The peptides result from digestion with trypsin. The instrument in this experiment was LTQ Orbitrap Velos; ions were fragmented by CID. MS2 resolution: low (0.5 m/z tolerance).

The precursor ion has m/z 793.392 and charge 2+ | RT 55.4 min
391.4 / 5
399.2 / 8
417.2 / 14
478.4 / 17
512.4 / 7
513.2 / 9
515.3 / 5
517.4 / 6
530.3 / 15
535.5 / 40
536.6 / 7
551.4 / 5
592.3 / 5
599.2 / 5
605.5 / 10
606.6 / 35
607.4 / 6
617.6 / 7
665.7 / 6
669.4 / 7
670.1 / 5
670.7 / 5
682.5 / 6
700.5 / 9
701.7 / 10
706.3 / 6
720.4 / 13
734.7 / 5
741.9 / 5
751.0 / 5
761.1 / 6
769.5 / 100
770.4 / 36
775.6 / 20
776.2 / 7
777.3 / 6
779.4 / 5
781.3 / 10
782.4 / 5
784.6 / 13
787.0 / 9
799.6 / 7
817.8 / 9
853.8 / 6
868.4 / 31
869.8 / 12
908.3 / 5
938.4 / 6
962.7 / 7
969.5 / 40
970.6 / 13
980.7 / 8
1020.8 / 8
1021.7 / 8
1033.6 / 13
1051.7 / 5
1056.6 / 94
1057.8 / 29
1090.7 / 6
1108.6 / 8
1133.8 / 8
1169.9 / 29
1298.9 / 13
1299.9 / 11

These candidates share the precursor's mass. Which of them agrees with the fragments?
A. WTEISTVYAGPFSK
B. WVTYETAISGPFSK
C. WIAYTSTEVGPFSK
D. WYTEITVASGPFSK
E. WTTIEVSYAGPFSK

WTEISTVYAGPFSK, candidate A. The counts of b and y ions that match are 17 for A, 5 for B, 5 for C, 5 for D and 11 for E.

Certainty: confident, 99%
Interpreted peaks:
- b3-H2O, 399.2
- b3, 417.2
- y4, 478.4
- b4-H2O, 512.4
- y5-H2O, 517.4
- b4, 530.3
- y5, 535.5
- y5+i, 536.6
- b5-H2O, 599.2
- y6, 606.6
- y6+i, 607.4
- b5, 617.6
- b6-H2O or y13^2, 700.5
- y7, 769.5
- y7+i, 770.4
- prec-H2O^2, 784.6
- b7-H2O, 799.6
- y8, 868.4
- y9, 969.5
- y9+i, 970.6
- b8, 980.7
- b9-H2O, 1033.6
- b9, 1051.7
- y10, 1056.6
- b10-H2O, 1090.7
- b10, 1108.6
- y11, 1169.9
- y12, 1298.9
- y12+i, 1299.9